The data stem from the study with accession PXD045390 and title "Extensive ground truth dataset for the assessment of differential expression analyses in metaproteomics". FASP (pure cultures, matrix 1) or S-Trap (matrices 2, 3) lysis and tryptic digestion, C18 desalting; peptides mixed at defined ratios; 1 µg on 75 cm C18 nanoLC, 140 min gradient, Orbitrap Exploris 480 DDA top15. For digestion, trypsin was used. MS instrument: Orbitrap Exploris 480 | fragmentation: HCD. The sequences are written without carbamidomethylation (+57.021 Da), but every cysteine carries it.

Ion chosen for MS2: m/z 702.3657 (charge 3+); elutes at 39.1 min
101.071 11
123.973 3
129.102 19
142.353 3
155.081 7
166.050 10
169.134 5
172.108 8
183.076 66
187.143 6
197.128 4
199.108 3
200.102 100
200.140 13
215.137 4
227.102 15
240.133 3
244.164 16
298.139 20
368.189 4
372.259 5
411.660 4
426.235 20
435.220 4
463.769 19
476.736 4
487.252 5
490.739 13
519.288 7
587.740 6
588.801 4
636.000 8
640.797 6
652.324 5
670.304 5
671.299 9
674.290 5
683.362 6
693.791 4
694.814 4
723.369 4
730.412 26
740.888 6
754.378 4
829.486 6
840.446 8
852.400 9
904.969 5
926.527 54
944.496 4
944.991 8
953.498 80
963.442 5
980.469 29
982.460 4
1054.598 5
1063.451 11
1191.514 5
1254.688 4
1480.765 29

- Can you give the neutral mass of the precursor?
  M = (m/z − 1.00728) × 3 = 2104.075 Da.

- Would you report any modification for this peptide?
  No.

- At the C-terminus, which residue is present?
  That is lysine (K).

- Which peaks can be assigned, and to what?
  244.164 y2; 372.259 y3; 730.412 y6; 829.486 y7; 926.527 y8; 463.769 y8²⁺; 1054.598 y9; 1254.688 y11; 1480.765 y13; 740.888 y13²⁺; 840.446 y15²⁺; 904.969 y16²⁺; 953.498 y17²⁺; 636.000 y17³⁺; 200.102 b2; 129.102 y1-H2O; 519.288 y9-NH3²⁺; 683.362 y12-H2O²⁺; 944.496 y17-H2O²⁺; 944.991 y17-NH3²⁺; 183.076 b2-NH3; 172.108 a2; 169.134 PV-CO internal; 197.128 PV internal; 199.108 PE-CO internal; 200.140 AK internal; 227.102 PE internal; 298.139 PEA internal; 426.235 PEAK internal; 487.252 TQEK internal; 101.071 immonium Q

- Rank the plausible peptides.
    AQPEAKPEAEQPVTQEKPK, probable, 95%